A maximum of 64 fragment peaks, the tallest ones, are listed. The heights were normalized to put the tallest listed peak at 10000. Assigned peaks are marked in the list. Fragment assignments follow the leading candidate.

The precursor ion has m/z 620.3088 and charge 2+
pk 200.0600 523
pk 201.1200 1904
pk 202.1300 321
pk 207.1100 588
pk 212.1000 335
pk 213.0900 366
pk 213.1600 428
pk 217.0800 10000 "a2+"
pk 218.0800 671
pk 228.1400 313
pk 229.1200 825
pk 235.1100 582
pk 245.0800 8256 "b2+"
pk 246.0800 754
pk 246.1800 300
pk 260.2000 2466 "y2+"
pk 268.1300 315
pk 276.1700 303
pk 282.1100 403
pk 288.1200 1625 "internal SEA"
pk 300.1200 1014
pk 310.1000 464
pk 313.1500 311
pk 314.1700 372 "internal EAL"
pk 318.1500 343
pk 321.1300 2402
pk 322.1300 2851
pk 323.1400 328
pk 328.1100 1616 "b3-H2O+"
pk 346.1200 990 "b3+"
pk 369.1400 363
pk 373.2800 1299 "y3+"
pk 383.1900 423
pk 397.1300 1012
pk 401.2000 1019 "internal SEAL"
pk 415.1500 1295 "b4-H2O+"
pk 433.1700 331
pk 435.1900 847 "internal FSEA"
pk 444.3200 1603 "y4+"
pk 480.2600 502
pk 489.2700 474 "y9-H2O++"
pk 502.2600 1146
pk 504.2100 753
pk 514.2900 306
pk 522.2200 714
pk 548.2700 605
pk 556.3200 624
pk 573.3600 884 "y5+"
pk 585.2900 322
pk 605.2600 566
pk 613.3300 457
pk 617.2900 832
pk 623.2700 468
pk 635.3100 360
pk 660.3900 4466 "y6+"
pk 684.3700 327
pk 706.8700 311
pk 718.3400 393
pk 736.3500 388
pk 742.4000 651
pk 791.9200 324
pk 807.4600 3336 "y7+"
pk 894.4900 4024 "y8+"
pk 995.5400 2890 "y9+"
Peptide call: DETSFSEALLK
Conf.: 99%
PTMs: none; Elemental formula: C54H86N12O21; Theoretical neutral mass: 1238.6030 Da; Precursor mass error: -0.0 ppm; Intensity explained: 62%; Bond coverage: 8 of 10; Observed mass: 1238.603 Da; Peptide ends: one end was not made by the enzyme; Order taken from the database: D1-E2, L10-K11

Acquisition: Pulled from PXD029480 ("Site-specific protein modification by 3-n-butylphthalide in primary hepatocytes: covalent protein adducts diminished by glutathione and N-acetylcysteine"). Sample origin: Rattus norvegicus. Protein digestion was performed with trypsin. Instrument: Q Exactive HF-X.